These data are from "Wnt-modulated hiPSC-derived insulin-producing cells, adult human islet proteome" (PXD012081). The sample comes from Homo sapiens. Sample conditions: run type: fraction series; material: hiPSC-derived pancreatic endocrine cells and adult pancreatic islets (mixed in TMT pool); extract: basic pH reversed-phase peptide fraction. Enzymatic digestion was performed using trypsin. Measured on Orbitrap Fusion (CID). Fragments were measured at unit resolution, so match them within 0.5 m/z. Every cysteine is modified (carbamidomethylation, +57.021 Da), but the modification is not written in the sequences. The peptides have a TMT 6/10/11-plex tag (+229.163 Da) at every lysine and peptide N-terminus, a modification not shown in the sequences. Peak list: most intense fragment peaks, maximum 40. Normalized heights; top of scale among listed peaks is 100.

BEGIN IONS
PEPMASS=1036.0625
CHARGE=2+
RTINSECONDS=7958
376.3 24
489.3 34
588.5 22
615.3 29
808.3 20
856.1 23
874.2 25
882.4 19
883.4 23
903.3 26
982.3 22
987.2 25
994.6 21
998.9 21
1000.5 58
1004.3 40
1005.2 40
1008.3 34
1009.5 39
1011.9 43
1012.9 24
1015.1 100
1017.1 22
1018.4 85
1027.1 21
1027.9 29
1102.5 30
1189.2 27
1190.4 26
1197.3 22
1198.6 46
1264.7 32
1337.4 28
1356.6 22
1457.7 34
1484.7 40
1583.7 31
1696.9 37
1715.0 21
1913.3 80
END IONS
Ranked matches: {"QQETSAGEEFFVLK": "very strong, 99%"}
Formula: C88[13C]8H149N19[15N]2O29; Theoretical neutral mass: 2070.1039 Da; Error: +3.2 ppm; Source protein: Serpin I2 (SERPINI2, O75830); Measured neutral mass: 2070.110 Da; Order not shown by the fragments: Q1-E3, T4-A6, G7-E9
Interpreted peaks: 489.3 is y2, 1027.9 is parent-NH3 2+, 615.3 is b3, 903.3 is a7, 874.2 is b6, 376.3 is y1, 588.5 is y3, 1197.3 is y8, 994.6 is y6-NH3, 1027.1 is parent-H2O 2+, 882.4 is y5